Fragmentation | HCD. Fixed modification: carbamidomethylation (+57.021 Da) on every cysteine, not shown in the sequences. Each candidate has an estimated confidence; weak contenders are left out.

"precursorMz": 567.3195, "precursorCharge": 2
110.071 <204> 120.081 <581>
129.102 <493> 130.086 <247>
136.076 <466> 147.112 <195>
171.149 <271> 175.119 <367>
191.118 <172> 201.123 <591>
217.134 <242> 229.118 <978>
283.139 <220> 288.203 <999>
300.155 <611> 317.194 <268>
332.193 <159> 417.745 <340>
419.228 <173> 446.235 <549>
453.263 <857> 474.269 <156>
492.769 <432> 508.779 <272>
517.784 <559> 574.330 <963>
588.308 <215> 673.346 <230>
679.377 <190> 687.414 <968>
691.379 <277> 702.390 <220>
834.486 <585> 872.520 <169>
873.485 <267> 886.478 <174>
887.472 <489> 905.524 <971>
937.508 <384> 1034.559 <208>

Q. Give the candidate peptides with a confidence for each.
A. VEAFLKEAAR
Estimated confidence: 99%
Alternatives: none

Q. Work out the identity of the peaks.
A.
120.081  imm F
175.119  y1
201.123  a2
229.118  b2
300.155  b3
317.194  y3
417.745  y7^2
446.235  y4
453.263  y8^2
508.779  y9-18^2
517.784  y9^2
574.330  y5
687.414  y6
834.486  y7
905.524  y8
1034.559  y9

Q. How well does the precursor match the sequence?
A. Calculation gives m/z 567.3193, hence an error of +0.3 ppm.

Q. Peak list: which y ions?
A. y1, y3, y4, y5, y6, y7, y8 and y9.

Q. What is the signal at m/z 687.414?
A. The ion at m/z 687.414 is y6, corresponding to the last 6 residues (LKEAAR), charge 1+.

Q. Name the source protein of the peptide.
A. Translation initiation factor eIF2B subunit beta (EIF2B2, P49770), residues 174 to 183.